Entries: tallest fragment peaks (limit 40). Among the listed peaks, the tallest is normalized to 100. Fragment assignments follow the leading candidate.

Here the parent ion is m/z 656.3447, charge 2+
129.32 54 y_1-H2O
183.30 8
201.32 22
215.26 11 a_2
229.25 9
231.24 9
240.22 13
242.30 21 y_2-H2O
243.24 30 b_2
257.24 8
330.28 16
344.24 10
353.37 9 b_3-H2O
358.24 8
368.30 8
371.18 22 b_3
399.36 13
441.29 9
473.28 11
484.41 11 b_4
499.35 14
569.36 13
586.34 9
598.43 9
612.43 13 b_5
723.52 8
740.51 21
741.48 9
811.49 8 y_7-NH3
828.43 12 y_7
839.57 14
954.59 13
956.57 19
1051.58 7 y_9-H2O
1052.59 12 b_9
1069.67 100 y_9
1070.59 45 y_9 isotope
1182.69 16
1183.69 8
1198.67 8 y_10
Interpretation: IEQLKTTSC(+47.98)LK (medium)

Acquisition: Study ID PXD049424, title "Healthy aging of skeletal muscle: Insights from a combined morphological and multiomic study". The material is from Homo sapiens. The sample: material: skeletal muscle biopsy; clinical group: healthy (no neuromuscular disorder); extract: whole tissue protein lysate, tryptic digest. Cleavage enzyme: trypsin. The fragmentation method was HCD, and the measurements were made on Orbitrap Fusion Lumos. Fragment m/z values are accurate only to about 0.5.